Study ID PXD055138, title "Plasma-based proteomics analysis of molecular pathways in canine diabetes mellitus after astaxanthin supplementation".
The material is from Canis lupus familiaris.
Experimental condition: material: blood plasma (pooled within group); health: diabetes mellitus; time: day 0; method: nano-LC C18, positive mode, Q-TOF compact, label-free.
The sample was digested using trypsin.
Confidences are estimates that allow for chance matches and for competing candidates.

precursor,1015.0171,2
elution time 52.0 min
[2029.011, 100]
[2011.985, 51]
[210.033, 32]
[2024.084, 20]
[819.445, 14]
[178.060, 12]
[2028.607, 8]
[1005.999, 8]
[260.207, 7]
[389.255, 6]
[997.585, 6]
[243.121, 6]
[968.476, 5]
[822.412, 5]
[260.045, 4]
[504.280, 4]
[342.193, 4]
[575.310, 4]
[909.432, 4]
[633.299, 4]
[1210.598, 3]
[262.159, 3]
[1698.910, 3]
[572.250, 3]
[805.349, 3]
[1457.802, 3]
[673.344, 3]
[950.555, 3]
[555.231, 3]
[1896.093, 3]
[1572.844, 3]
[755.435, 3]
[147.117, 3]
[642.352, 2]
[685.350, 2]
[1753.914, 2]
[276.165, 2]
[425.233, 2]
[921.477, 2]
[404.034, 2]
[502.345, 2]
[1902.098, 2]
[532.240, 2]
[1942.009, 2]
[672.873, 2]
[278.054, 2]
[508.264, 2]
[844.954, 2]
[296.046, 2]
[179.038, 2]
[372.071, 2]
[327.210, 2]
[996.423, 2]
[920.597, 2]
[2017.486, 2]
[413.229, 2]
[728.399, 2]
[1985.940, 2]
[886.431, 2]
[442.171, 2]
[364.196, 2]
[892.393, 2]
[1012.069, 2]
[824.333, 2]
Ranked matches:
1) QNVDDLHSSLTPFADELK [0.99]
PTMs: none
Elemental formula: C88H137N23O32
Species: Canis lupus
Fragment matches:
[2029.011, 100] (?)
[2011.985, 51] (?)
[210.033, 32] (?)
[2024.084, 20] (?)
[819.445, 14] (y(7))
[178.060, 12] (?)
[2028.607, 8] (?)
[1005.999, 8] (precursor-H2O^2)
[260.207, 7] (y(2))
[389.255, 6] (y(3))
[997.585, 6] (?)
[243.121, 6] (b(2))
[968.476, 5] (?)
[822.412, 5] (b(7))
[260.045, 4] (?)
[504.280, 4] (y(4))
[342.193, 4] (b(3))
[575.310, 4] (y(5))
[909.432, 4] (b(8))
[633.299, 4] (?)
[1210.598, 3] (b(11))
[262.159, 3] (?)
[1698.910, 3] (?)
[572.250, 3] (b(5))
[805.349, 3] (b(7)-NH3)
[1457.802, 3] (y(13))
[673.344, 3] (?)
[950.555, 3] (?)
[555.231, 3] (b(5)-NH3)
[1896.093, 3] (?)
[1572.844, 3] (y(14))
[755.435, 3] (?)
[147.117, 3] (y(1))
[642.352, 2] (?)
[685.350, 2] (b(6))
[1753.914, 2] (?)
[276.165, 2] (?)
[425.233, 2] (?)
[921.477, 2] (?)
[404.034, 2] (?)
[502.345, 2] (?)
[1902.098, 2] (?)
[532.240, 2] (?)
[1942.009, 2] (?)
[672.873, 2] (y(12)^2)
[278.054, 2] (?)
[508.264, 2] (?)
[844.954, 2] (?)
[296.046, 2] (?)
[179.038, 2] (?)
[372.071, 2] (?)
[327.210, 2] (?)
[996.423, 2] (?)
[920.597, 2] (?)
[2017.486, 2] (?)
[413.229, 2] (?)
[728.399, 2] (?)
[1985.940, 2] (?)
[886.431, 2] (?)
[442.171, 2] (?)
[364.196, 2] (?)
[892.393, 2] (b(8)-NH3)
[1012.069, 2] (?)
[824.333, 2] (?)